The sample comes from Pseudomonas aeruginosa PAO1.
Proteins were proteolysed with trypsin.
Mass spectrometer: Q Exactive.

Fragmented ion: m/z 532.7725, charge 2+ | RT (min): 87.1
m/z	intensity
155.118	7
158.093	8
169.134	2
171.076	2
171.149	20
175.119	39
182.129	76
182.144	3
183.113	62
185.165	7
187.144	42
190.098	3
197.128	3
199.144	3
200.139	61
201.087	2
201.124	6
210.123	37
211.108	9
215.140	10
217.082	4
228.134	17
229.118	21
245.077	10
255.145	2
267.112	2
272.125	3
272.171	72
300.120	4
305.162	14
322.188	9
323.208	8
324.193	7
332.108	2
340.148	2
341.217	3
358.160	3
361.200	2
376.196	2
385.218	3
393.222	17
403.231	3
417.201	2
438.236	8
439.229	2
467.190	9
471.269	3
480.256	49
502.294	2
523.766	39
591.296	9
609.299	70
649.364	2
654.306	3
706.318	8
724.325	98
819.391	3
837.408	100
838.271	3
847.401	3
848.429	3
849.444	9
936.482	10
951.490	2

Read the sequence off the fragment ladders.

Precursor m/z 532.7725, charge 2+, neutral mass 1063.530 Da.

y series, reading in from the C-terminus, initial value water plus a proton (19.018):
y1 175.119: +156.101 = R
y2 322.188: +147.069 = F
y3 393.222: +71.034 = A
y4 480.256: +87.034 = S
y5 609.299: +129.043 = E
y6 724.325: +115.026 = D
y7 837.408: +113.083 = L/I
y8 936.482: +99.074 = V
Interval from the last y ion to the full peptide (MH+): 128.06 = Q

b ions, from the N-terminus, starting at a proton (1.007):
b2 228.134: +227.127 = a gap that could be A + R, or L/I + N, or Q + V
b3 341.217: +113.083 = L/I

Assigned peptide QVLDESAFR, theoretical mass 1063.530 Da. Caveat: nothing in these steps tells L from I.

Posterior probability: 0.99
Identified fragments: {"y7": 837.408, "y6": 724.325, "y5": 609.299, "a2": 200.139, "y4": 480.256, "y1": 175.119, "parent-H2O²⁺": 523.766, "b2-H2O": 210.123, "int. LD": 229.118, "y3": 393.222, "b2": 228.134, "y2-NH3": 305.162, "y8": 936.482, "int. DE": 245.077, "b2-NH3": 211.108, "y2": 322.188, "y6-H2O": 706.318, "y1-NH3": 158.093, "b4-H2O": 438.236, "b3-H2O": 323.208, "b3-NH3": 324.193, "int. LD-CO": 201.124, "int. ES": 217.082, "y7-H2O": 819.391, "b6-H2O": 654.306, "b3": 341.217, "int. LDE": 358.160, "y3-NH3": 376.196, "int. DES": 332.108, "int. LDE-H2O": 340.148}